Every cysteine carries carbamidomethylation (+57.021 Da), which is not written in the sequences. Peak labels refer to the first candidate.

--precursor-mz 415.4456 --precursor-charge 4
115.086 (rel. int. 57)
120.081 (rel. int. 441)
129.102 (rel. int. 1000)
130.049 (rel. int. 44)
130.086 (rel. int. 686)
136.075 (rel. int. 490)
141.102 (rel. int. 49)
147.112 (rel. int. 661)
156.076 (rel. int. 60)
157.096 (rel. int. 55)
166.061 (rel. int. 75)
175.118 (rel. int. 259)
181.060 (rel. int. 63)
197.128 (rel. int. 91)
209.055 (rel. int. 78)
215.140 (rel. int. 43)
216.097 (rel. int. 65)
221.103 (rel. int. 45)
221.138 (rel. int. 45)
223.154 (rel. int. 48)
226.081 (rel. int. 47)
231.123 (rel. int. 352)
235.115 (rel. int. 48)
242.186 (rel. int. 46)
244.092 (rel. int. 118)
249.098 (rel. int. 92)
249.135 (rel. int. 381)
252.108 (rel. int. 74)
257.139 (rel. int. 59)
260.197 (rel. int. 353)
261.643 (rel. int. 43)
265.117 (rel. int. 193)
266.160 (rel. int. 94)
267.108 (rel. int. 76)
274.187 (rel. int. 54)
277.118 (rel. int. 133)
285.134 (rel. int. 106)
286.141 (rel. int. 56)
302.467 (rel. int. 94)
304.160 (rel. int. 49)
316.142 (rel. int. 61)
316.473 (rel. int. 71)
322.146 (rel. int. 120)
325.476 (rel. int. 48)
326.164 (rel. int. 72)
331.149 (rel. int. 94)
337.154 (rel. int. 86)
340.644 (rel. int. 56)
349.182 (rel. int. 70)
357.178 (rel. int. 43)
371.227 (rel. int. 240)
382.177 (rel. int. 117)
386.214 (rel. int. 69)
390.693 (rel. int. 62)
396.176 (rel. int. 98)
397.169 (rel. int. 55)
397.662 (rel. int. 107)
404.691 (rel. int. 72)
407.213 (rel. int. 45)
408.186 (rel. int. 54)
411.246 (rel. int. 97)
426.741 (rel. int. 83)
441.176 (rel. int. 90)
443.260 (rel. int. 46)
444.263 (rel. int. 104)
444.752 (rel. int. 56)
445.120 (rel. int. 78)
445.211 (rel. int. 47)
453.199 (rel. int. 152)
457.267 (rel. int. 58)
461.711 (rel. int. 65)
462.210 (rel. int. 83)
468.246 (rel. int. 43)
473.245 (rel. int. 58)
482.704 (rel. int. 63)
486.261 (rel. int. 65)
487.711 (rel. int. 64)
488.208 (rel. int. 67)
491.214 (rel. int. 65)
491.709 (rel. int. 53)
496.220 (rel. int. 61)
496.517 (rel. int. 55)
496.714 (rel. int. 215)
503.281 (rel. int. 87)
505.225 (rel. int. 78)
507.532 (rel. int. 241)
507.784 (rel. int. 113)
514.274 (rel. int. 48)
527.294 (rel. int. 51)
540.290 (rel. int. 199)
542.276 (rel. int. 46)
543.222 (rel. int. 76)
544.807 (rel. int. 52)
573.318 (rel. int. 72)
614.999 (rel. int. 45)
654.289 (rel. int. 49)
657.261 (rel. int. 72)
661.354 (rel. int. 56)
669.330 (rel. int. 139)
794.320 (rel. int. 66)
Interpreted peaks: F immonium = 120.081, y1-H2O = 129.102, y1-NH3 = 130.086, y1 = 147.112, y2-H2O = 242.186, b2-NH3 = 249.135, y2 = 260.197, b2 = 266.160, b8³⁺ = 337.154, int. NEL = 357.178, y3-H2O = 371.227, b6-NH3²⁺ = 396.176, b6²⁺ = 404.691, b7-NH3²⁺ = 453.199, b7²⁺ = 461.711, b8-H2O²⁺ = 496.220, b8-NH3²⁺ = 496.714, y4 = 503.281, b8²⁺ = 505.225, a4 = 514.274, b4 = 542.276, int. HFEE = 543.222, b5-NH3 = 654.289
Best hit: KHFEEHNSM[Oxidation]NELK - very high, 99%
Modified residues: oxidation on M9
Elemental formula: C70H107N21O24S
Theoretical neutral mass: 1657.7519 Da
Explained intensity: 43%
Bonds covered: 8 of 12
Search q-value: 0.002
From protein: Nucleolar and spindle-associated protein 1 (NUSAP1, Q9BXS6)
Species: Homo sapiens
Residues whose order the peaks leave open: K1-H2, F3-E4, E5-H6, N10-E11

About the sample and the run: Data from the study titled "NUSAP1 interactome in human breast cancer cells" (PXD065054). Sample from Homo sapiens. Sample details: strain: MDA-MB-231; material: cell lysate; genotype: stable Flag-NUSAP1 expression; health: triple-negative breast cancer; treatment: MG132; dose: 10 µM; time: 6 h; extract: anti-Flag immunoprecipitation. enzyme=trypsin. Fragmentation was carried out by HCD, with Q Exactive HF as the instrument.